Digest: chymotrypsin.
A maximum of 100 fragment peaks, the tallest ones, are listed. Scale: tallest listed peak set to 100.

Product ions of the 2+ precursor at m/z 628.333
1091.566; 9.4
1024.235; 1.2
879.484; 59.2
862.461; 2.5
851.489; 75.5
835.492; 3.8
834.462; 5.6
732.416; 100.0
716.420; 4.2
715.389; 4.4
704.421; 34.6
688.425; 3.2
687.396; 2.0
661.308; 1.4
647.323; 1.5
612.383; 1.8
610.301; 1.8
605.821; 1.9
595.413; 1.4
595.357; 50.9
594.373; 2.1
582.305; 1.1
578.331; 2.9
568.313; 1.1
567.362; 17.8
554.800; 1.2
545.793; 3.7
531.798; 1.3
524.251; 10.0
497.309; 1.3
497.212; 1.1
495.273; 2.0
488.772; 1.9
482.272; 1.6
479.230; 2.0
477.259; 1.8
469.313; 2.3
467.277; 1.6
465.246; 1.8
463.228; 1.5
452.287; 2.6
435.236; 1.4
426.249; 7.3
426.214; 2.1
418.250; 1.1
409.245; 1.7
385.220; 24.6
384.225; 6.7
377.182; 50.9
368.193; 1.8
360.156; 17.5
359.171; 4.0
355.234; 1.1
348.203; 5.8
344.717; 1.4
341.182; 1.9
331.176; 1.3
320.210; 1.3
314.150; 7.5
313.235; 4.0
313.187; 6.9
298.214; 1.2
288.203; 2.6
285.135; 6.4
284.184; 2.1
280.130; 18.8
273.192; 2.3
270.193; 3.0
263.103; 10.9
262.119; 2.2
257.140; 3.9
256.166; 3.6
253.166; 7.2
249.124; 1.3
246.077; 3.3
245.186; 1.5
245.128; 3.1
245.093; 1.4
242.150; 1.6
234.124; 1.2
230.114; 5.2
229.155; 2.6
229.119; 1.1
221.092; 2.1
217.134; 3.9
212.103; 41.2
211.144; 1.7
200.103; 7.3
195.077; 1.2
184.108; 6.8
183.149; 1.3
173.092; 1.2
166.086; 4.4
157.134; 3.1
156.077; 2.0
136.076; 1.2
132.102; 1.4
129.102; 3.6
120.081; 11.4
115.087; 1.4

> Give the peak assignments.
Imm-F	120.081
y1	166.086
internal PI-CO	183.149
internal PN-CO	184.108
internal PI	211.144
internal PN	212.103
internal FP-CO	217.134
internal FP	245.128
b2-NH3	253.166
internal HF-CO	257.140
y2-H2O	262.119
y2-NH3	263.103
b2	270.193
y2	280.130
internal HF	285.135
internal PIH	348.203
y3-H2O	359.171
y3-NH3	360.156
b3-NH3	368.193
y3	377.182
b3	385.220
internal DPIH	463.228
b4-NH3	465.246
b4	482.272
b8^2	488.772
internal PIHF	495.273
y4	524.251
b9^2	545.793
a5	567.362
b5-NH3	578.331
b5	595.357
y5	661.308
a6	704.421
b6-NH3	715.389
b6	732.416
a7	851.489
b7-NH3	862.461
b7	879.484

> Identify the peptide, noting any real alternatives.
IRDPIHFPNF
Conf.: confident, 99%

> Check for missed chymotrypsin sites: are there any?
No, none.

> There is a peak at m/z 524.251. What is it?
m/z 524.251 is assigned as y4, that is, the last 4 residues (FPNF), charge 1+.

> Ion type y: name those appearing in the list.
y1, y2, y3, y4 and y5.